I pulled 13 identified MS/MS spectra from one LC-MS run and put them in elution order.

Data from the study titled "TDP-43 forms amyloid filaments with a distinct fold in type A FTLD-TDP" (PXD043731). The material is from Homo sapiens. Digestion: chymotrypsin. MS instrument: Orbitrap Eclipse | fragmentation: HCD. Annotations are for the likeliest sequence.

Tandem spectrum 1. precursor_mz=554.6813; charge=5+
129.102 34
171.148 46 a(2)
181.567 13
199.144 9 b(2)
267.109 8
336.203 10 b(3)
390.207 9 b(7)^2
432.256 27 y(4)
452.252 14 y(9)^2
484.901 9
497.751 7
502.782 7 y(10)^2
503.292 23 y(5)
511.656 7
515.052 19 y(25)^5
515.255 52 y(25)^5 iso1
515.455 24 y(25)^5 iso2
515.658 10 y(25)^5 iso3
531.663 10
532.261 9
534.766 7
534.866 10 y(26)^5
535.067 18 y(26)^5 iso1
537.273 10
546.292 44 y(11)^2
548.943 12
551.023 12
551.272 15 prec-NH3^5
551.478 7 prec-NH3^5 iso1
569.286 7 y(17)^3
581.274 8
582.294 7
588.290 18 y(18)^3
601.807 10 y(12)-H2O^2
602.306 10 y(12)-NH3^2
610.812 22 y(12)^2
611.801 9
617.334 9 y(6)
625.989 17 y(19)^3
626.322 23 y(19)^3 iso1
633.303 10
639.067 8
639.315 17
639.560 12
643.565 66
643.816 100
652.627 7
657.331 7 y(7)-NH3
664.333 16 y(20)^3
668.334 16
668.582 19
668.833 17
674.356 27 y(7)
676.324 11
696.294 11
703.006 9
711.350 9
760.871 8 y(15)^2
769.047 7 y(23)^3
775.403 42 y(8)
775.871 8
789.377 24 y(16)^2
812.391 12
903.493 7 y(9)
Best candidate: VVHEKADDLGKGGNEESTKTGNAGSRL (near certain, 99%)

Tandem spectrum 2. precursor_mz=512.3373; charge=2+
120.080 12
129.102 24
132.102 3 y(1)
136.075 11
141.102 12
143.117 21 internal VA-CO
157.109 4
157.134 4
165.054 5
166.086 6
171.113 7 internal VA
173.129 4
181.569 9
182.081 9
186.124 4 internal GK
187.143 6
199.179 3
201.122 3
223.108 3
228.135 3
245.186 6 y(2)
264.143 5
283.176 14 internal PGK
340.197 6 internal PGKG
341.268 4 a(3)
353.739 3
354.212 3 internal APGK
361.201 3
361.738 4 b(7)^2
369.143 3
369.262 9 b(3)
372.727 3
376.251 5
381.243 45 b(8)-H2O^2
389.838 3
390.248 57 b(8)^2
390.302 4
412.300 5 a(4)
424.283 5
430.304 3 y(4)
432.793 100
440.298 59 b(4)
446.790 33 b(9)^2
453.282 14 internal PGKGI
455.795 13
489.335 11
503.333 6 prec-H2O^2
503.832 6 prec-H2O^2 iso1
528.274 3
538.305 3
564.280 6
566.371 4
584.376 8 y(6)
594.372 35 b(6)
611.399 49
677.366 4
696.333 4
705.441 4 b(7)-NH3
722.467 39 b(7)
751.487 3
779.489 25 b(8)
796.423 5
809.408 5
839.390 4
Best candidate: RIVAPGKGIL (near certain, 99%)

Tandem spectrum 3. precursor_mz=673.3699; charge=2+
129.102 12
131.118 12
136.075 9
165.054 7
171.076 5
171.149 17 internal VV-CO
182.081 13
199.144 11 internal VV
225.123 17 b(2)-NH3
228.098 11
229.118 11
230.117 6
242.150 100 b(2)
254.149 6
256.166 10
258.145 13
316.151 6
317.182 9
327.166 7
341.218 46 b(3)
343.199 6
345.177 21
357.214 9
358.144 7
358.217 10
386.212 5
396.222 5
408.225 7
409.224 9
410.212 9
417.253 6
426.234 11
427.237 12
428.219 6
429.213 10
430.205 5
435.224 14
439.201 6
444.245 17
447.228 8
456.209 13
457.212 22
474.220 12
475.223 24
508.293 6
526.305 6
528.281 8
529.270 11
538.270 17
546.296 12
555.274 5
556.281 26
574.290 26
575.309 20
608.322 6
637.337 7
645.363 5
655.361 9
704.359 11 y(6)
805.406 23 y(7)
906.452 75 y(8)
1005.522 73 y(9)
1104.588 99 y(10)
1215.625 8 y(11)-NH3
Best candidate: IQVVTTEGRTEL (near certain, 99%)

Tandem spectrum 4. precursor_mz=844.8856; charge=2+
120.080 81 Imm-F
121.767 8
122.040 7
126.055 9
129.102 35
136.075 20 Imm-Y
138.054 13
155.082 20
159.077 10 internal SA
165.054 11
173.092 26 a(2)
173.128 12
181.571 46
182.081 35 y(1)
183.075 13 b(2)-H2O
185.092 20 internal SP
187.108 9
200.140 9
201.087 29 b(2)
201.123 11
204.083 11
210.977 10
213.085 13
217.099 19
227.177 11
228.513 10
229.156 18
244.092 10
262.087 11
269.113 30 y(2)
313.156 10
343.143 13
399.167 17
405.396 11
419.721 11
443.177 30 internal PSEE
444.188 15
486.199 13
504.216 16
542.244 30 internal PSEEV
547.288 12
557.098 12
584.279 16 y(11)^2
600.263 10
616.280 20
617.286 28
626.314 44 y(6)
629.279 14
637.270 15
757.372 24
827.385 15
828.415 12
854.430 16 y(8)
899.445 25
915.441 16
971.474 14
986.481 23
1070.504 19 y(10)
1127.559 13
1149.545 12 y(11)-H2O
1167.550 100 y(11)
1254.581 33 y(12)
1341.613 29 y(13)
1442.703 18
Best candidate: EAFSSPSEEVKSAASY (near certain, 99%)

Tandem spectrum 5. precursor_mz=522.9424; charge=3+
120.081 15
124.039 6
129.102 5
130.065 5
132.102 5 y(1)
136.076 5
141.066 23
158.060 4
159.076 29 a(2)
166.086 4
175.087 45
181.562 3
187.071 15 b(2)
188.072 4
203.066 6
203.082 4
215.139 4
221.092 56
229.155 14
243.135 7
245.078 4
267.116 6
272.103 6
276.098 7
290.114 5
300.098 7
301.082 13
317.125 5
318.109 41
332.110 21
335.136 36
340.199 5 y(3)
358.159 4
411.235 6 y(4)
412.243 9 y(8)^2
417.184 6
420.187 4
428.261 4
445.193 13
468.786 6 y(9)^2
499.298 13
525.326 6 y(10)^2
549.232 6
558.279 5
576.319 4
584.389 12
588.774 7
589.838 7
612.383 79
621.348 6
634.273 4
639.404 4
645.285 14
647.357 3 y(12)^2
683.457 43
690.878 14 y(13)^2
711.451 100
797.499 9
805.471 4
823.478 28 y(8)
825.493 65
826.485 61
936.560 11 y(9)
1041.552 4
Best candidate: GESDELIGQKVAHAL (very likely, 90%)

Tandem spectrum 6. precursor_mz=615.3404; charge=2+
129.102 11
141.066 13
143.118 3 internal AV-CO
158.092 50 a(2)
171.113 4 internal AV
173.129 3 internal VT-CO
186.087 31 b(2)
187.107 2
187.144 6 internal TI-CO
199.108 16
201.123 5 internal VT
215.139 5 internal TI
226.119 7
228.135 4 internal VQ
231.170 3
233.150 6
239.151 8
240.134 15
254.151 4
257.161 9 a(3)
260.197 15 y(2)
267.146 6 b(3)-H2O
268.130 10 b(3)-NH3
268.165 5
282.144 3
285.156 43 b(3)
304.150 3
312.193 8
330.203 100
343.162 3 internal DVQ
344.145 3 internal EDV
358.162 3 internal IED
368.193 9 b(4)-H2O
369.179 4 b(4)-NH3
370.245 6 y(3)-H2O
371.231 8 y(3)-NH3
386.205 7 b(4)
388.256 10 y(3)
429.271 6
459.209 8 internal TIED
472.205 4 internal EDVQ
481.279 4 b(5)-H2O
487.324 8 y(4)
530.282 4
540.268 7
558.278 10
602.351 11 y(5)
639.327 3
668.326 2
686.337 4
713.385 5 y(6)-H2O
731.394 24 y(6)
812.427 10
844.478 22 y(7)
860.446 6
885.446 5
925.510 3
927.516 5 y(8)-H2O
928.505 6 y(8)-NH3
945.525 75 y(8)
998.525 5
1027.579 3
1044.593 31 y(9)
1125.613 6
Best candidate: NAVTIEDVQKL (near certain, 99%)

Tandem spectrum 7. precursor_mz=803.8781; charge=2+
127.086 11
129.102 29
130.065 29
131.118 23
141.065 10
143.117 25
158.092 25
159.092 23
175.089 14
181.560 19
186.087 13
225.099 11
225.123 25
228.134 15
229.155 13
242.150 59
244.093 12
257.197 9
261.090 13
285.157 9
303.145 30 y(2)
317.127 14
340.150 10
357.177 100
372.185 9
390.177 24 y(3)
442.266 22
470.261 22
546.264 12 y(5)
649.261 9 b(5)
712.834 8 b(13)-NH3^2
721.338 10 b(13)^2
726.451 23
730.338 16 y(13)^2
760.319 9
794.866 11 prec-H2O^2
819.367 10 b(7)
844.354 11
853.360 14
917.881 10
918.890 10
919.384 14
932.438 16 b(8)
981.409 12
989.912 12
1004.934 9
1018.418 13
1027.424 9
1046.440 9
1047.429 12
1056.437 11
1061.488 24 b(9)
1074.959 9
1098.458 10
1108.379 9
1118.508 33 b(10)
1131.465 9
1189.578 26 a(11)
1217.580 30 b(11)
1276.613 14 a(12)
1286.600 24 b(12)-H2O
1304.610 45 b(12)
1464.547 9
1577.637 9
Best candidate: FDRDDVALEGVSHF (near certain, 99%)

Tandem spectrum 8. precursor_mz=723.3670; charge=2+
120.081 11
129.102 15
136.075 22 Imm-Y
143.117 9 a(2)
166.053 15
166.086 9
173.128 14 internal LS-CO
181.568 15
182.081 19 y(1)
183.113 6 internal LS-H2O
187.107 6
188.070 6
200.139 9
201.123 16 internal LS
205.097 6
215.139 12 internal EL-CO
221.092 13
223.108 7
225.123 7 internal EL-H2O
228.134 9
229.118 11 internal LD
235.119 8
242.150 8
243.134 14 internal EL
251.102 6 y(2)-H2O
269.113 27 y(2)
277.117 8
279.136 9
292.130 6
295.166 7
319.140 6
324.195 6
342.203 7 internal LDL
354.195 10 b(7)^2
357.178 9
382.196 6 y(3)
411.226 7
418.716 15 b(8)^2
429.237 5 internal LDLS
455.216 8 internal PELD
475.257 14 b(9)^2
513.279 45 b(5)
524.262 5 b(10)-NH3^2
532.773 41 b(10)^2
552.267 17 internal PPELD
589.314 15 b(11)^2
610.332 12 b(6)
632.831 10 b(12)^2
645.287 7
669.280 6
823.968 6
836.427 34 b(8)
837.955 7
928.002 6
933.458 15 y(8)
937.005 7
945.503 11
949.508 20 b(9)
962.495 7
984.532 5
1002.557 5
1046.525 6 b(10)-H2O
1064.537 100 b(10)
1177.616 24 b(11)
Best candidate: GLRGEPPELDLSY (near certain, 99%)

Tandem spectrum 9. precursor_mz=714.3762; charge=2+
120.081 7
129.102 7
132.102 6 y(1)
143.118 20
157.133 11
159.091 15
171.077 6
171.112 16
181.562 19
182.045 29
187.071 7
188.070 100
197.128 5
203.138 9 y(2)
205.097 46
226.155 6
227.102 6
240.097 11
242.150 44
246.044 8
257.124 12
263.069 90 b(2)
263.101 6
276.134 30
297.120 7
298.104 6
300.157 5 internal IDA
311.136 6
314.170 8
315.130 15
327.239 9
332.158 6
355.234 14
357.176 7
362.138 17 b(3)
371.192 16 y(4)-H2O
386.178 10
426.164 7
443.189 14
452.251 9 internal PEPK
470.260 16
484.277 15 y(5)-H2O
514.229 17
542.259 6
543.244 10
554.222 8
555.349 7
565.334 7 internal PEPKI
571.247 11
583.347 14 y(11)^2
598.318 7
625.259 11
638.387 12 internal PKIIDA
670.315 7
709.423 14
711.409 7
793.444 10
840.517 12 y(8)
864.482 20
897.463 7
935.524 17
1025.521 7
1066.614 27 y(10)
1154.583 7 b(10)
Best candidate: DM(ox)VPEPKIIDAAL (near certain, 99%)

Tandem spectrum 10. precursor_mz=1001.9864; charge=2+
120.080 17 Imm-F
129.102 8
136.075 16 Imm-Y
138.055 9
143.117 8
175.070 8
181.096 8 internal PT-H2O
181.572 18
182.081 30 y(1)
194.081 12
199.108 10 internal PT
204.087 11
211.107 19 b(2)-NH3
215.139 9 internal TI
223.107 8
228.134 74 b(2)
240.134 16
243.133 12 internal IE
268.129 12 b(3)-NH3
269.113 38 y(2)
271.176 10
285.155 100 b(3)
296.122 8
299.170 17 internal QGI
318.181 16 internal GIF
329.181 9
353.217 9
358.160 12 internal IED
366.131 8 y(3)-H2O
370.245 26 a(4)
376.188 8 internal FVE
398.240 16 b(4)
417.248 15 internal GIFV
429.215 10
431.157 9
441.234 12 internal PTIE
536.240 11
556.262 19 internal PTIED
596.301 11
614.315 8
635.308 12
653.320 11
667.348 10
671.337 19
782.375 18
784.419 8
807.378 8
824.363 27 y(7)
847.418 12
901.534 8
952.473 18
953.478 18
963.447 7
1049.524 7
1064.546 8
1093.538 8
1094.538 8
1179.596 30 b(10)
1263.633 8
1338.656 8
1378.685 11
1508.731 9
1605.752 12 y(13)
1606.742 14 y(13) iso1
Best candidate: VQGIFVEKYDPTIEDSY (very likely, 90%)

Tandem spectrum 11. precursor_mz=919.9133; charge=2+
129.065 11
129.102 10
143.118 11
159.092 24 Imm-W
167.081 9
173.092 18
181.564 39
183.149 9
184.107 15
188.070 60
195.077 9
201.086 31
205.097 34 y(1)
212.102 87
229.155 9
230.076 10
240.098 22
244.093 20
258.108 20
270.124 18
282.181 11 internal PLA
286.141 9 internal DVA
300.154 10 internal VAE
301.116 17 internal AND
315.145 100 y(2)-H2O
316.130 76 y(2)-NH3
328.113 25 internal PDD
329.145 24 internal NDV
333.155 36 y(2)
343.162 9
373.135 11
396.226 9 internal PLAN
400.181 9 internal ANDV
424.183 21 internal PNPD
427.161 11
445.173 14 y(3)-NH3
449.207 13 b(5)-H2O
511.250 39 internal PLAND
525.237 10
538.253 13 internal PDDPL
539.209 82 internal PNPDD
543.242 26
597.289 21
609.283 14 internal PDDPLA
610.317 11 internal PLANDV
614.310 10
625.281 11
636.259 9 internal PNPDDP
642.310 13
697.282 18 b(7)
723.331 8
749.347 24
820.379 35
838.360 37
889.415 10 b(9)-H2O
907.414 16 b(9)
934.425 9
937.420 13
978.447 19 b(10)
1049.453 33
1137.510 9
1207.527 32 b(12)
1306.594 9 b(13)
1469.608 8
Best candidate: SAPNPDDPLANDVAEQW (very likely, 90%)

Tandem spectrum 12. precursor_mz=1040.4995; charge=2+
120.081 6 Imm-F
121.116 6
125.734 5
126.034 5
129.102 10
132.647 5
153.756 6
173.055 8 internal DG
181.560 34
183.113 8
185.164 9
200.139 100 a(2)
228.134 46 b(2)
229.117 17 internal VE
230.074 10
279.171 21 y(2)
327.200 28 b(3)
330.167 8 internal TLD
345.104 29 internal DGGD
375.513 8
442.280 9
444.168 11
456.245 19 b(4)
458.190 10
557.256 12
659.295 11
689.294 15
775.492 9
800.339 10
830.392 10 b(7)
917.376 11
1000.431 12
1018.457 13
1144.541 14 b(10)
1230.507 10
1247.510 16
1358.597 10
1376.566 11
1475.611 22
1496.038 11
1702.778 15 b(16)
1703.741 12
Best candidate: NIVEMKDENATLDGGDVLF (very likely, 90%)

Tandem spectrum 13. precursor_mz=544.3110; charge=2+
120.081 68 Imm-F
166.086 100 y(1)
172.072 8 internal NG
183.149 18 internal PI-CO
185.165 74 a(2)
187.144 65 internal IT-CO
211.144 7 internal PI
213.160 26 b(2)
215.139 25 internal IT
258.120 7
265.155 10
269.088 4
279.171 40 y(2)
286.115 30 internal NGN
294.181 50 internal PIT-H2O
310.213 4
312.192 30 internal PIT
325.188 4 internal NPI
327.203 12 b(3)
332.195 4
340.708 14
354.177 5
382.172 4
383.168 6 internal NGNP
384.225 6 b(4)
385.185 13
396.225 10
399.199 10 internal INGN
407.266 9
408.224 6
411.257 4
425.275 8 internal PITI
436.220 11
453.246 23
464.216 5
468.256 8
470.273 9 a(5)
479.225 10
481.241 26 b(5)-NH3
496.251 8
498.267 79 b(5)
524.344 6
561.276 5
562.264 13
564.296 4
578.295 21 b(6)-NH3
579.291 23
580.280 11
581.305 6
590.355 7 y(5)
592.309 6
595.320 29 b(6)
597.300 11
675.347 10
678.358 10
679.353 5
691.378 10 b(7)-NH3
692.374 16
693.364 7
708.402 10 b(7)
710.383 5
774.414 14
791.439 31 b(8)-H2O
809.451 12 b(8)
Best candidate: VINGNPITIF (near certain, 99%)